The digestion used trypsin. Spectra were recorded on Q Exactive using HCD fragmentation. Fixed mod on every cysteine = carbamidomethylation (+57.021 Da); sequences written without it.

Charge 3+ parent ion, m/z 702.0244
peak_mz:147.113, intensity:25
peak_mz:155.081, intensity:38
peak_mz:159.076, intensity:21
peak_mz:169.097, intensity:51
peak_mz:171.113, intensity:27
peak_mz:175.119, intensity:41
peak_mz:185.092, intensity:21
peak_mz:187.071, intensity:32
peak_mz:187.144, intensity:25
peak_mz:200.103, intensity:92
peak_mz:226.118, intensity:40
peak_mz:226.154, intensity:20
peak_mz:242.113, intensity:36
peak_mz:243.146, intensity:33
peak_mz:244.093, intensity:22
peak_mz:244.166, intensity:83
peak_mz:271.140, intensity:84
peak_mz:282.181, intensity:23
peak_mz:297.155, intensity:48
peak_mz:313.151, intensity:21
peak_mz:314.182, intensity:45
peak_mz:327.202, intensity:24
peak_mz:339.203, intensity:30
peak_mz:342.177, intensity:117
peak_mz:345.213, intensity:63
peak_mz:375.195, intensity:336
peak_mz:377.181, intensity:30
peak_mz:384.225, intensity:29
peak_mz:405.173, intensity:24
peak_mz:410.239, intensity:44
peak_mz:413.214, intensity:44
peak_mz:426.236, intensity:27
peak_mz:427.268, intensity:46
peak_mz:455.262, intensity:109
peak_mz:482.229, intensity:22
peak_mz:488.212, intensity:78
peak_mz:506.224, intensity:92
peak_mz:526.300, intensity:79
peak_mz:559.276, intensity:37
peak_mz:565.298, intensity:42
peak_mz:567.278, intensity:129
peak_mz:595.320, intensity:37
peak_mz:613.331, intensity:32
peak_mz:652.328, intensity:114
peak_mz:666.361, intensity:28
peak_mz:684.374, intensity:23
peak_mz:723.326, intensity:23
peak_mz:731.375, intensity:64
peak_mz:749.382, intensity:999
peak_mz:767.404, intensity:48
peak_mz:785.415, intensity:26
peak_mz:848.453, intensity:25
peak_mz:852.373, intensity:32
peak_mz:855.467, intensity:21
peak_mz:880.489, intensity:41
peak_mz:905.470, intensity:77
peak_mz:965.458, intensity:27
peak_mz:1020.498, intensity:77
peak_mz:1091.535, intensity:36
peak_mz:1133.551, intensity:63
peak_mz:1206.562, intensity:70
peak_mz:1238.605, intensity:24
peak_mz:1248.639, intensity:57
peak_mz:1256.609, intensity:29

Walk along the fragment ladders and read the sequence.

Neutral mass 2103.051 Da (precursor m/z 702.0244, 3+).

Here is the y series, read from the C-terminus and starting from water plus a proton (19.018):
y1 147.113: +128.095 = K
y2 244.166: +97.053 = P
y3 345.213: +101.047 = T
y5 565.298: +220.085 = maybe G + Y; order not shown
y6 652.328: +87.030 = S
y7 749.382: +97.054 = P
y8 848.453: +99.071 = V
y9 905.470: +57.017 = G
y10 1020.498: +115.028 = D
y11 1091.535: +71.037 = A
y12 1206.562: +115.027 = D
Interval from the last y ion to the full peptide (MH+): 897.50 = an unassigned stretch

b ions: N-terminus first, starting mass one proton (1.007):
b 200.103: +199.096 = maybe A + Q; order not shown
b 271.140: +71.037 = A
b 342.177: +71.037 = A
b 455.262: +113.085 = L/I
b 526.300: +71.038 = A
b 613.331: +87.031 = S
b 785.415: +172.084 = maybe A + T; order not shown
b 1256.609: +471.194 = an unassigned stretch

The complement of y 1206.562 lies 113.09 from b 785.415: L/I

Putting the steps together: <199.096>AALAS<172.084>LDADGVPS<220.085>TPK. This is not a full sequence. Mass does not tell L from I, so L stands for either.

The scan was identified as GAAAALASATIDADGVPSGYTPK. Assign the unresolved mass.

GAA weighs 199.096, for the gap of 199.096.
AT weighs 172.085, for the gap of 172.084.
GY weighs 220.085, for the gap of 220.085.
Calculated mass 2103.048 Da; observed 2103.051 Da.

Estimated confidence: 99%
Peaks accounted for: [(147.113, "y1"), (159.076, "AS internal"), (185.092, "PS internal"), (187.071, "DA internal"), (200.103, "b3"), (226.154, "y2-H2O"), (242.113, "PSG internal"), (243.146, "a4"), (244.093, "ADG internal"), (244.166, "y2"), (271.140, "b4"), (314.182, "a5"), (327.202, "y3-H2O"), (342.177, "b5"), (345.213, "y3"), (375.195, "y7(2+)"), (427.268, "a6"), (455.262, "b6"), (506.224, "PSGYT internal"), (526.300, "b7"), (565.298, "y5"), (595.320, "b8-H2O"), (613.331, "b8"), (652.328, "y6"), (666.361, "b9-H2O"), (731.375, "y7-H2O"), (749.382, "y7"), (767.404, "b10-H2O"), (785.415, "b10"), (848.453, "y8"), (880.489, "b11-H2O"), (905.470, "y9"), (1020.498, "y10"), (1091.535, "y11"), (1206.562, "y12"), (1238.605, "b15-H2O"), (1256.609, "b15")]